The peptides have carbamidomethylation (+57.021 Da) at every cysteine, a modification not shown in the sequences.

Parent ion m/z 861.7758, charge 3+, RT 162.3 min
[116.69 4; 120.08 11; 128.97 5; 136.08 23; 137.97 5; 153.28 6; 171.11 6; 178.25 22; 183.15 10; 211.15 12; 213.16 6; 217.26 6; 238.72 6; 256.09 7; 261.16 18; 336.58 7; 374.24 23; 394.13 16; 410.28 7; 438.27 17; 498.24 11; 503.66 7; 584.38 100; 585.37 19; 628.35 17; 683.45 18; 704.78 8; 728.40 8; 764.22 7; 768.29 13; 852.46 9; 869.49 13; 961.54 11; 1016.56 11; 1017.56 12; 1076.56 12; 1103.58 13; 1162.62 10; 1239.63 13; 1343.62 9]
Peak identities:
- 120.08: immonium F
- 136.08: immonium Y
- 171.11: b2
- 183.15: PI-CO internal
- 211.15: PI internal
- 261.16: y2
- 374.24: y3
- 394.13: YDD internal
- 410.28: a5
- 438.27: b5
- 584.38: y5
- 628.35: PVFGNL internal
- 683.45: y6
- 852.46: b9-NH3
- 869.49: b9
- 961.54: y8
- 1016.56: b10
- 1076.56: y9
- 1239.63: y10
Proposed sequence: LGAPVFGNLFQAEYDDYVPILNK 99%
PTMs: none
Formula: C122H179N27O35
Theoretical neutral mass: 2582.3057 Da
Precursor mass error: -0.0 ppm
Matched intensity: 65%
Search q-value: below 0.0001

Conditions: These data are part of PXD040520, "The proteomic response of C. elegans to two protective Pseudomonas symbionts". Material from Caenorhabditis elegans was analysed. Recorded for this sample: material: whole body; genotype: wild type; treatment: Escherichia coli OP50 (control); time: 12 h post L4 (young adult); medium: peptone-free medium plates. Digestion of the proteins employed trypsin. Instrument: Orbitrap Fusion Lumos, HCD.